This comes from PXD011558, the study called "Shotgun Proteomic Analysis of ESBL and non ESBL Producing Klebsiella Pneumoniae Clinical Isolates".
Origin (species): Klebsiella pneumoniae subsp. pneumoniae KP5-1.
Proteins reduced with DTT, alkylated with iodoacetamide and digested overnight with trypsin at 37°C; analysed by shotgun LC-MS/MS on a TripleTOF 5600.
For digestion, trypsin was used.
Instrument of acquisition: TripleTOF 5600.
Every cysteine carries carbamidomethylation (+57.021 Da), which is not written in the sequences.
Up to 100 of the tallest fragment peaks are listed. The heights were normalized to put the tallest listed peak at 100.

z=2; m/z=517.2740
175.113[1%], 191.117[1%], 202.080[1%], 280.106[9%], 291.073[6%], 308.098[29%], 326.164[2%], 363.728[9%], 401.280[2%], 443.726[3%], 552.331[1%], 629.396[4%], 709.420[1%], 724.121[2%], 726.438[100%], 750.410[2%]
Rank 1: FCPLDLIR
Conf.: 0.99
Modifications: only the fixed ones | Precursor error: -8.9 ppm | Matched intensity: 93% | Backbone bonds with an ion: 5 of 7 | Source protein: Putative selenium delivery protein YdfZ (ydfZ, A0A3P2EJC1) | Observed mass: 1032.533 Da
Ion assignments:
y1 175.113
y3 401.280
y5 629.396
y6 726.438
y6 2+ 363.728
y7 2+ 443.726
b2 308.098
y6-NH3 709.420
a2 280.106
internal-PLD 326.164
internal-PLDLI 552.331